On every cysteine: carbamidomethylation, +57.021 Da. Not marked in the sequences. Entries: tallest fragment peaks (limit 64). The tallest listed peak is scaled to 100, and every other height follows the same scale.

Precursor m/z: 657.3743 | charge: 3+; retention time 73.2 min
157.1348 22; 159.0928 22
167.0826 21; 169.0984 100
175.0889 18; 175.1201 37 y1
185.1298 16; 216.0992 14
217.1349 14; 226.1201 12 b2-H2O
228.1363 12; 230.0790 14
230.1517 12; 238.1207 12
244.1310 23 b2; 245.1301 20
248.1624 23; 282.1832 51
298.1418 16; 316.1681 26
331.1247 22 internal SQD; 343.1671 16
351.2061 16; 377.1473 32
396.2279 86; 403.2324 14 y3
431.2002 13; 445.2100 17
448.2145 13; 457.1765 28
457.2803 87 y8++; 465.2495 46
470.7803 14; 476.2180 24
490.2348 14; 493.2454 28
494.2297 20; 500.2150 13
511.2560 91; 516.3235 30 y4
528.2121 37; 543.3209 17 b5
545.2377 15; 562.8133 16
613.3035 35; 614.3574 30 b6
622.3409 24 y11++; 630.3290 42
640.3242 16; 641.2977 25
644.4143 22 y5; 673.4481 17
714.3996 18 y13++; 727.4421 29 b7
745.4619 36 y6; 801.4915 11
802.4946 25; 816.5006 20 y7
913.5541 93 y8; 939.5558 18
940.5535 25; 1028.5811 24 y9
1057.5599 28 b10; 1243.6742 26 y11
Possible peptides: {"KDSLVAISQDPATKIVER": 0.99}
Monoisotopic mass: 1969.0844 Da; Cleavages seen: 12 of 17; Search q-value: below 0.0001; Neutral mass: 1969.101 Da; Order not shown by the fragments: K1-D2, S3-V5, S8-Q9, V16-E17

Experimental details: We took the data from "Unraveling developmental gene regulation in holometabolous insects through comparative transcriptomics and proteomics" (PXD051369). Sample origin: Bombyx mori. Experimental condition: material: whole animal; time: egg, freshly laid (white); stage: egg. Peptides were produced with trypsin as the protease. Instrument used: Orbitrap Exploris 480. Fragmentation used: HCD.